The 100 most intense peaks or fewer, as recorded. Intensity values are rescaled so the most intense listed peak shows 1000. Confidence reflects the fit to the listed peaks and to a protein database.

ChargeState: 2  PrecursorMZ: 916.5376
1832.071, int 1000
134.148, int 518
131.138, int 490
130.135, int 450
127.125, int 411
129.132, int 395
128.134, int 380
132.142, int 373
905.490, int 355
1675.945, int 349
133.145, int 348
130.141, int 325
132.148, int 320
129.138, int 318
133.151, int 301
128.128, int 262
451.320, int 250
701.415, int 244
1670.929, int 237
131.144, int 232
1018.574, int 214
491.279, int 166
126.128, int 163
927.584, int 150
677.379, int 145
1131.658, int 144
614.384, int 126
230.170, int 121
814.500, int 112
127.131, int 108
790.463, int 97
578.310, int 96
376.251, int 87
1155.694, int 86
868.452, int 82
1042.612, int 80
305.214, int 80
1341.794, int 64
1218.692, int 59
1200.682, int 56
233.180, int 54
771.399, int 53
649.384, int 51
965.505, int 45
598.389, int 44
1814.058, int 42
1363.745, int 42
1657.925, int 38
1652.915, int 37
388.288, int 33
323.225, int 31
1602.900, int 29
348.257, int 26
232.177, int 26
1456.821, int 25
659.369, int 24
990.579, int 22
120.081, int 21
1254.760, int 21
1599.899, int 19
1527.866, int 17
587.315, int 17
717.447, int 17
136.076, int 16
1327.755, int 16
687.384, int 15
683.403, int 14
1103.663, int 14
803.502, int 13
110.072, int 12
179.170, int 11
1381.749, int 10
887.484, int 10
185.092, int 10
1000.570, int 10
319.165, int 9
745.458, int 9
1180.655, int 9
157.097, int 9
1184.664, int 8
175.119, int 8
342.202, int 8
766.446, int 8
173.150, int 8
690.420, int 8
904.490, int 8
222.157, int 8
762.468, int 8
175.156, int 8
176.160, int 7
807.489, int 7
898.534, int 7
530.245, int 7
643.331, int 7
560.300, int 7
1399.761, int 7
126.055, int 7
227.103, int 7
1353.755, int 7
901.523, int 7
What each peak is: 1832.07 -> precursor | 134.15 -> reporter ion | 131.14 -> reporter ion | 130.14 -> reporter ion | 127.13 -> reporter ion | 129.13 -> reporter ion | 128.13 -> reporter ion | 132.14 -> reporter ion | 905.49 -> b6 | 133.15 -> reporter ion | 130.14 -> reporter ion | 132.15 -> reporter ion | 129.14 -> reporter ion | 133.15 -> reporter ion | 128.13 -> reporter ion | 451.32 -> y1 | 701.42 -> y3 | 131.14 -> reporter ion | 1018.57 -> b7 | 491.28 -> b2 | 126.13 -> reporter ion | 927.58 -> y5 | 677.38 -> b4 | 1131.66 -> b8 | 614.38 -> y2 | 814.50 -> y4 | 127.13 -> reporter ion | 790.46 -> b5 | 578.31 -> b3 | 376.25 -> b1 | 1155.69 -> y7 | 1042.61 -> y6 | 305.21 -> tag ion | 1341.79 -> y9 | 1218.69 -> b9 | 1200.68 -> b9-H2O | 649.38 -> a4 | 1363.75 -> b10-H2O | 348.26 -> a1 | 1456.82 -> y10 | 659.37 -> b4-H2O | 990.58 -> a7 | 1254.76 -> y8 | 136.08 -> immonium Y | 683.40 -> y3-H2O | 1103.66 -> a8 | 1381.75 -> b10 | 887.48 -> b6-H2O | 1000.57 -> b7-H2O | 342.20 -> int LDL | 762.47 -> a5 | 560.30 -> b3-H2O | 1353.76 -> a10
Top hit: [TMTpro]-ADSVLDLLSYK[TMTpro] (99%)
Chemical formula: C71[13C]14H140N14[15N]4O25 | Calculated monoisotopic mass: 1831.0588 Da | Organism: Python bivittatus | Precursor neutral mass: 1831.061 Da

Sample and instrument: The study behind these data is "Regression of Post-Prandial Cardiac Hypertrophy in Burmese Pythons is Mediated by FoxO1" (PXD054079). The sample was sourced from Python bivittatus. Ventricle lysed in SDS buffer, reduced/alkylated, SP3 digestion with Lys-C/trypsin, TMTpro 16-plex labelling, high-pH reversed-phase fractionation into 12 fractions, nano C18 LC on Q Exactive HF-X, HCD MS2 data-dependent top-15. Enzyme used for proteolysis: trypsin. Instrument of acquisition: Q Exactive HF-X. Multiply charged fragments may be listed at their singly charged m/z, since the data were charge-deconvoluted.